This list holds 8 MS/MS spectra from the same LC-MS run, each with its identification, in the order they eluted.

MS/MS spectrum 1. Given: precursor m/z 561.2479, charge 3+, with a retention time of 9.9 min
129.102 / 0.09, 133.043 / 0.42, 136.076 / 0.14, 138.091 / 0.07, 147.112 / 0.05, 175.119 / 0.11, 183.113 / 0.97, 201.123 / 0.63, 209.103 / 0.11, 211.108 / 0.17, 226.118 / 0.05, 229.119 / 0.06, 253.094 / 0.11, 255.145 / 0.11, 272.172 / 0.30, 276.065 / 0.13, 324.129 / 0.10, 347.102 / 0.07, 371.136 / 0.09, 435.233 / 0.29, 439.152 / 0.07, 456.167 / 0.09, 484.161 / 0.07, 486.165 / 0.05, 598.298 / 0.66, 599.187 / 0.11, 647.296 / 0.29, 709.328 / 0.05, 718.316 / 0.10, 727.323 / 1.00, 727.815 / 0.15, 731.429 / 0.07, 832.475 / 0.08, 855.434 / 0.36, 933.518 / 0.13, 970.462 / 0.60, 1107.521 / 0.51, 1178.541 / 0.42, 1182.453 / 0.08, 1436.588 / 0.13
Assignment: EVC(+57.02)DAHDKEYYPR
Estimated confidence: very high, 99%
Intensity explained: 61%; Cleavages seen: 9 of 12; Protein's organism: Sordaria macrospora
Peak assignments: 175.119 -> y1; 272.172 -> y2; 435.233 -> y3; 598.298 -> y4; 855.434 -> y6; 970.462 -> y7; 1107.521 -> y8; 647.296 -> y10^2; 229.119 -> b2; 255.145 -> y2-NH3; 709.328 -> y5-H2O; 1436.588 -> y11-NH3; 211.108 -> b2-H2O; 371.136 -> b3-H2O; 486.165 -> b4-H2O; 201.123 -> a2; 209.103 -> int AH; 253.094 -> int HD; 276.065 -> int C(+57.02)D; 324.129 -> int DAH; 347.102 -> int C(+57.02)DA; 484.161 -> int C(+57.02)DAH; 133.043 -> imm. C(cam); 136.076 -> imm. Y

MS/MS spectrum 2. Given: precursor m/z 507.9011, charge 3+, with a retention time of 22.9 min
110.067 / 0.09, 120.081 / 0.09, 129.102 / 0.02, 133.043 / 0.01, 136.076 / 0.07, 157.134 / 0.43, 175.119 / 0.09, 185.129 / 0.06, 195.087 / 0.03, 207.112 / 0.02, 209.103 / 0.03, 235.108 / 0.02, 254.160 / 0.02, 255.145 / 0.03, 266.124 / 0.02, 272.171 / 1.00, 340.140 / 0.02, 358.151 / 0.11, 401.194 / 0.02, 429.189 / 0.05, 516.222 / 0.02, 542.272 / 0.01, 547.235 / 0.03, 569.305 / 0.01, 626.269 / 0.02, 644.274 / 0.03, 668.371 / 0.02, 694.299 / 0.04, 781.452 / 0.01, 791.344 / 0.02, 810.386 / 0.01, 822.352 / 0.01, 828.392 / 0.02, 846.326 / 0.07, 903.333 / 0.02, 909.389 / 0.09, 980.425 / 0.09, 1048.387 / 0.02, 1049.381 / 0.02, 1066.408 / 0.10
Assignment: AIYGHASQFC(+57.02)DPR
Estimated confidence: very high, 99%
Intensity explained: 81%; Cleavages seen: 8 of 12; Protein's organism: Sordaria macrospora
Peak assignments: 175.119 -> y1; 272.171 -> y2; 547.235 -> y4; 694.299 -> y5; 822.352 -> y6; 909.389 -> y7; 980.425 -> y8; 185.129 -> b2; 542.272 -> b5; 828.392 -> b8; 254.160 -> y2-H2O; 255.145 -> y2-NH3; 810.386 -> b8-H2O; 157.134 -> a2; 195.087 -> int GH; 209.103 -> int HA; 266.124 -> int GHA; 358.151 -> int YGH; 429.189 -> int YGHA; 120.081 -> imm. F; 133.043 -> imm. C(cam); 136.076 -> imm. Y

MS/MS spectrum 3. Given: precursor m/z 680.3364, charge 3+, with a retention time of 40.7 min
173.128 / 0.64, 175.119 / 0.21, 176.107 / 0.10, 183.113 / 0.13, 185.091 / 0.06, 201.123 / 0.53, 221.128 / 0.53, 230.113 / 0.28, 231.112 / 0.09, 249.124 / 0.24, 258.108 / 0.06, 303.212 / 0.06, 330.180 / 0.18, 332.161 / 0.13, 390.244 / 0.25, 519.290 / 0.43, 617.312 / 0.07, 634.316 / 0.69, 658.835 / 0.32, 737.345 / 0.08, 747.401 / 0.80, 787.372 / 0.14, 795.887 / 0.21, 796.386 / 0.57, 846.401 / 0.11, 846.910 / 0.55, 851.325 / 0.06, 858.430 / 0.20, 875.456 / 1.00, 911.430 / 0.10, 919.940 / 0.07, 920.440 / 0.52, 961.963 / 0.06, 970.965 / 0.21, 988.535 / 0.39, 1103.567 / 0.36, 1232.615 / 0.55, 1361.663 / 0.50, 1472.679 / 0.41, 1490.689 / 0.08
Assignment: VTFTTQEEDIQLDESKR
Estimated confidence: very high, 99%
Intensity explained: 77%; Cleavages seen: 14 of 16; Protein's organism: Sordaria macrospora
Peak assignments: 175.119 -> y1; 303.212 -> y2; 390.244 -> y3; 519.290 -> y4; 634.316 -> y5; 747.401 -> y6; 875.456 -> y7; 988.535 -> y8; 1103.567 -> y9; 1232.615 -> y10; 1361.663 -> y11; 795.887 -> y13^2; 846.401 -> y14^2; 919.940 -> y15^2; 201.123 -> b2; 858.430 -> y7-NH3; 1472.679 -> y12-NH3; 787.372 -> y13-NH3^2; 911.430 -> y15-NH3^2; 961.963 -> y16-NH3^2; 183.113 -> b2-H2O; 330.180 -> b3-H2O; 173.128 -> a2; 221.128 -> int TF-CO; 230.113 -> int TQ; 231.112 -> int TF-H2O; 249.124 -> int TF; 258.108 -> int QE

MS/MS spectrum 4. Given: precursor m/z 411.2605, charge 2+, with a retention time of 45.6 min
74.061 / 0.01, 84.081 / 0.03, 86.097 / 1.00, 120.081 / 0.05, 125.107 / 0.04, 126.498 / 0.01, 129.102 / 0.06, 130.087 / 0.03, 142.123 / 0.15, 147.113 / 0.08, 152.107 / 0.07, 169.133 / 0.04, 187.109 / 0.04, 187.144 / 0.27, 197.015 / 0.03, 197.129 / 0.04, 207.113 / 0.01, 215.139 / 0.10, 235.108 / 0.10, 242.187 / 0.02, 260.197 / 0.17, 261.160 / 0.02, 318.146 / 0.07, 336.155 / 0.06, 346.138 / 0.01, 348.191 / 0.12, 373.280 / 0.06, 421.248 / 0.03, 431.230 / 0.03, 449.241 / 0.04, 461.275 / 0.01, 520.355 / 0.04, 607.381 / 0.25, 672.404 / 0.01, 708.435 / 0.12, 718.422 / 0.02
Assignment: LTSFILK
Estimated confidence: very high, 99%
Intensity explained: 87%; Cleavages seen: 6 of 6; Protein's organism: Sordaria macrospora
Peak assignments: 147.113 -> y1; 260.197 -> y2; 373.280 -> y3; 520.355 -> y4; 607.381 -> y5; 708.435 -> y6; 215.139 -> b2; 449.241 -> b4; 129.102 -> y1-H2O; 130.087 -> y1-NH3; 242.187 -> y2-H2O; 197.129 -> b2-H2O; 431.230 -> b4-H2O; 187.144 -> a2; 421.248 -> a4; 207.113 -> int SF-CO; 235.108 -> int SF; 261.160 -> int FI; 318.146 -> int TSF-H2O; 336.155 -> int TSF; 348.191 -> int SFI; 461.275 -> int SFIL; 74.061 -> imm. T; 84.081 -> imm. K-NH3; 86.097 -> imm. L/I; 120.081 -> imm. F

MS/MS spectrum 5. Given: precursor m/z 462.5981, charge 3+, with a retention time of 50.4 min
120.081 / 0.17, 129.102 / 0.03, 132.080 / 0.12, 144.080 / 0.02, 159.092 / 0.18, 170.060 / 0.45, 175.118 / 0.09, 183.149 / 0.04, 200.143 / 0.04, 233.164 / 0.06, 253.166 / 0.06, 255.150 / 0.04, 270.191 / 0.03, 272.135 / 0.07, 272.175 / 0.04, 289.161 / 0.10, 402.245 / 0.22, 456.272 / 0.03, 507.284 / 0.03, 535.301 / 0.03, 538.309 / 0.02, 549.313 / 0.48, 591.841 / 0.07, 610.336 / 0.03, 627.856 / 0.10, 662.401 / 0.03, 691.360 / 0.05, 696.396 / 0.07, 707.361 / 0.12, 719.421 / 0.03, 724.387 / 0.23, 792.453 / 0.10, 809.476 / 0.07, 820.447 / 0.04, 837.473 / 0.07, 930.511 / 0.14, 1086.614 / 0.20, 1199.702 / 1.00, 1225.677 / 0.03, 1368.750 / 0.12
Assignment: WLRPNGLFINR
Estimated confidence: very high, 99%
Intensity explained: 72%; Cleavages seen: 9 of 10; Protein's organism: Sordaria macrospora
Peak assignments: 175.118 -> y1; 289.161 -> y2; 402.245 -> y3; 549.313 -> y4; 662.401 -> y5; 719.421 -> y6; 930.511 -> y8; 1086.614 -> y9; 1199.702 -> y10; 456.272 -> b3; 724.387 -> b6; 837.473 -> b7; 272.135 -> y2-NH3; 535.301 -> y9-NH3^2; 591.841 -> y10-NH3^2; 707.361 -> b6-NH3; 820.447 -> b7-NH3; 272.175 -> a2; 696.396 -> a6; 809.476 -> a7; 270.191 -> int LR; 120.081 -> imm. F; 159.092 -> imm. W

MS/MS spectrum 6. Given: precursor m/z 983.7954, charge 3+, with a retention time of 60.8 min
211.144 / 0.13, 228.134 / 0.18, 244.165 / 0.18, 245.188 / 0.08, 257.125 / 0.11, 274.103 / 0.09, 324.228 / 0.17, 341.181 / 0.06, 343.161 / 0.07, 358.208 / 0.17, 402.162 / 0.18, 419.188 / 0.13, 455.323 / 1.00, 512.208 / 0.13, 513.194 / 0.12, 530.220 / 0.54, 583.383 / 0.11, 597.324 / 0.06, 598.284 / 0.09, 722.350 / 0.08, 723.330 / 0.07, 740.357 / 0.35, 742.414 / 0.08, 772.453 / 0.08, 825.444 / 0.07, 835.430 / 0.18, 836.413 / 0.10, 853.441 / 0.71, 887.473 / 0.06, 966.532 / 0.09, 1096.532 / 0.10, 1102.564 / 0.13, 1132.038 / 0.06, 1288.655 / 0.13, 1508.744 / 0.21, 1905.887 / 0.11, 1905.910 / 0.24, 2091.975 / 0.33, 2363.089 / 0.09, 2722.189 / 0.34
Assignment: NIDEDTAVGEPYHGYWSQDLTTVNPK
Estimated confidence: high, 90%
Intensity explained: 32%; Cleavages seen: 12 of 25; Protein's organism: Sordaria macrospora
Peak assignments: 244.165 -> y2; 358.208 -> y3; 772.453 -> y7; 887.473 -> y8; 1102.564 -> y10; 1288.655 -> y11; 1508.744 -> y13; 1905.910 -> y16; 2091.975 -> y18; 2363.089 -> y21; 2722.189 -> y24; 228.134 -> b2; 343.161 -> b3; 341.181 -> y3-NH3

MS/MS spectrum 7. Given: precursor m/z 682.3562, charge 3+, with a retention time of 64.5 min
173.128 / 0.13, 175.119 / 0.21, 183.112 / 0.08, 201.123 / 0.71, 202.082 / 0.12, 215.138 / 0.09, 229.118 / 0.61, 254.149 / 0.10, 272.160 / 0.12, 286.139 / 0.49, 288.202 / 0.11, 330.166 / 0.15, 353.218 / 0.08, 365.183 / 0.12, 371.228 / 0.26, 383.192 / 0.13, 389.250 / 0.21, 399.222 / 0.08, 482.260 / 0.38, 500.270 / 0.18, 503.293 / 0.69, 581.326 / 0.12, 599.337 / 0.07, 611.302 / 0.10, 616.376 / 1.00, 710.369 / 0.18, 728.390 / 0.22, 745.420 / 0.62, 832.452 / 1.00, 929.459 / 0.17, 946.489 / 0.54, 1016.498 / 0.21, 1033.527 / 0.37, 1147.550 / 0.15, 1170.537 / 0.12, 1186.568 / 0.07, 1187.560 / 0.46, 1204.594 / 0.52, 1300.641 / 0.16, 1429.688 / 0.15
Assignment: VEGLTVELGNSNSELNTLR
Estimated confidence: very high, 99%
Intensity explained: 92%; Cleavages seen: 16 of 18; Protein's organism: Sordaria macrospora
Peak assignments: 175.119 -> y1; 288.202 -> y2; 389.250 -> y3; 503.293 -> y4; 616.376 -> y5; 745.420 -> y6; 832.452 -> y7; 946.489 -> y8; 1033.527 -> y9; 1204.594 -> y11; 229.118 -> b2; 286.139 -> b3; 399.222 -> b4; 500.270 -> b5; 599.337 -> b6; 728.390 -> b7; 1300.641 -> b13; 1429.688 -> b14; 929.459 -> y8-NH3; 1016.498 -> y9-NH3; 1186.568 -> y11-H2O; 1187.560 -> y11-NH3; 482.260 -> b5-H2O; 581.326 -> b6-H2O; 710.369 -> b7-H2O; 201.123 -> a2; 371.228 -> a4; 202.082 -> int NS; 215.138 -> int LT; 254.149 -> int GLT-H2O; 272.160 -> int GLT; 330.166 -> int TVE

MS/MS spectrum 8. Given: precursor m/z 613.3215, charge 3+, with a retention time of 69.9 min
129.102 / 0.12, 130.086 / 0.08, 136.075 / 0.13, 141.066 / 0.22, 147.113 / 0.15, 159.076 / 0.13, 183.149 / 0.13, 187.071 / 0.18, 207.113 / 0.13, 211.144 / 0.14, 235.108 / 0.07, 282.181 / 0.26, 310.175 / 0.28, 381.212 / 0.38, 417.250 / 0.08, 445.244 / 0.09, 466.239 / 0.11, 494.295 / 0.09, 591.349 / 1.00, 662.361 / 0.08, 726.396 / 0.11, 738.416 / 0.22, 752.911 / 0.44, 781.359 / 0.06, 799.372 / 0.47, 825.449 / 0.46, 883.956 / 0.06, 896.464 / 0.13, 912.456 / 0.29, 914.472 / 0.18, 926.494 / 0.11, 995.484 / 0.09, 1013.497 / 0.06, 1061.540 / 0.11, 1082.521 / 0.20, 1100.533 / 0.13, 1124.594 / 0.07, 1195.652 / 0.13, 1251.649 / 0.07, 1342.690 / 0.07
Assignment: ADFPRPDLTSFPIAYK
Estimated confidence: very high, 99%
Intensity explained: 84%; Cleavages seen: 13 of 15; Protein's organism: Sordaria macrospora
Peak assignments: 147.113 -> y1; 310.175 -> y2; 381.212 -> y3; 494.295 -> y4; 591.349 -> y5; 738.416 -> y6; 825.449 -> y7; 926.494 -> y8; 1251.649 -> y11; 752.911 -> y13^2; 883.956 -> y15^2; 187.071 -> b2; 799.372 -> b7; 912.456 -> b8; 1013.497 -> b9; 1100.533 -> b10; 129.102 -> y1-H2O; 130.086 -> y1-NH3; 781.359 -> b7-H2O; 995.484 -> b9-H2O; 1082.521 -> b10-H2O; 159.076 -> a2; 183.149 -> int PI-CO; 207.113 -> int SF-CO; 211.144 -> int PI; 235.108 -> int SF; 282.181 -> int PIA; 445.244 -> int SFPI; 466.239 -> int PRPD; 136.075 -> imm. Y

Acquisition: Species sampled: Sordaria macrospora. Recorded for this sample: strain: R19027 (wild type); genotype: wild type; genome: PRJNA391581; material: mycelium; time: 7 days; medium: BMM liquid medium; method: trypsin digestion, pH 8. Proteolytic enzyme: trypsin.